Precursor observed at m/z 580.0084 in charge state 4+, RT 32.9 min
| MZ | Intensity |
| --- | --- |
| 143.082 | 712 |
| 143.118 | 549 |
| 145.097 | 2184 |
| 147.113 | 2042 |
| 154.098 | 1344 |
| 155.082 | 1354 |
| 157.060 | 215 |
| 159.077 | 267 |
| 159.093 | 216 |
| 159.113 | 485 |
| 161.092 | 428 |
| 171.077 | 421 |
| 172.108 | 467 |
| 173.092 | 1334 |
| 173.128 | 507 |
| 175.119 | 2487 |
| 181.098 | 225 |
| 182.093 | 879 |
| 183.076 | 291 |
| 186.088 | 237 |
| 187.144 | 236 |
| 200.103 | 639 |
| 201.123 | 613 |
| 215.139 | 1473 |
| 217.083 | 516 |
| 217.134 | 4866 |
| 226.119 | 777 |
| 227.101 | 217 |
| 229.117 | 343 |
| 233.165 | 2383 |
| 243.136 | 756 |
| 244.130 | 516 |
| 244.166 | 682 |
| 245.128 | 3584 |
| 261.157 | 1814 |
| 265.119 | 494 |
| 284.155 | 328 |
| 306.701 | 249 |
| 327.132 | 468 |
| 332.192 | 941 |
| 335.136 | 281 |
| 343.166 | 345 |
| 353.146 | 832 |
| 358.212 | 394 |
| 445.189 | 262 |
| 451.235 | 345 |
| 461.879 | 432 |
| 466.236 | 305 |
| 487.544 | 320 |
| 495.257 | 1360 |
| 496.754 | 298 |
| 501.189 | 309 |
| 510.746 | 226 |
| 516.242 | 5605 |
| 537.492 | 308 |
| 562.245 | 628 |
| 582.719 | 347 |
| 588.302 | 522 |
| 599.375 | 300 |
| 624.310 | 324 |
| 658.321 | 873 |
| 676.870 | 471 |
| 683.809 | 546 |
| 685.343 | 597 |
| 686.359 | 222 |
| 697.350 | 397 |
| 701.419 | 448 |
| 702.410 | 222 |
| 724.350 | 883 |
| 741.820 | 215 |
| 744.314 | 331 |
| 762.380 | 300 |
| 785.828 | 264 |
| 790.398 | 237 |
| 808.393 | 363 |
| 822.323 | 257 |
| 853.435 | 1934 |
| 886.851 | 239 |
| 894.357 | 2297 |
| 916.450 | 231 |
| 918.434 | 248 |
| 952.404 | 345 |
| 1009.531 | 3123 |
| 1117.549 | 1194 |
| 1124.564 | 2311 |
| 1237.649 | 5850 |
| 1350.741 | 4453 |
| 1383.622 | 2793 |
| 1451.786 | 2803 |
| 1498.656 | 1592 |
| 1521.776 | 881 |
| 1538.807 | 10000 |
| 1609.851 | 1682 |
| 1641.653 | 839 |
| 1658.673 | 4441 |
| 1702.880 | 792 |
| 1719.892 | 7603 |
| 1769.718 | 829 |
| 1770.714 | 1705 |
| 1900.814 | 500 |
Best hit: ATPFIEC(cam)N(deam)GGRGTC(cam)HYYANK [almost certain, 98%]
Mods: carbamidomethylation on C7, deamidation on N8 and carbamidomethylation on C14; Elemental formula: C99H145N29O32S2; Monoisotopic mass: 2316.0052 Da; Precursor error: -0.3 ppm; Share of listed intensity explained: 24%; Bonds covered: 11 of 19; Source protein: Collagen alpha-2(IV) chain (COL4A2, P08572); Protein positions: 1652-1671; Neutral mass: 2316.004 Da; Order not fixed by the main ion series: A1-T2, P3-F4, G9-H15
Peak assignments:
y14+	1658.673
y12+	1383.622
y15++	894.357
a2+	145.097
y1+	147.113
y2+	261.157
y15-NH3+	1770.714
y13+	1498.656
y4+	495.257
b2-H2O+	155.082
b2+	173.092
y3+	332.192
y5+	658.321
y14-NH3+	1641.653
y15-H2O+	1769.718
y12-NH3++	683.809
y2-NH3+	244.130
y16+	1900.814
y12+++	461.879
int(PFI)	358.212

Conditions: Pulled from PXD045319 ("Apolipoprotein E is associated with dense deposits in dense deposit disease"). The material is from Homo sapiens. Conditions of this sample: material: laser-microdissected glomeruli (FFPE kidney biopsy); clinical group: C3 glomerulonephritis. The proteins were cleaved with trypsin.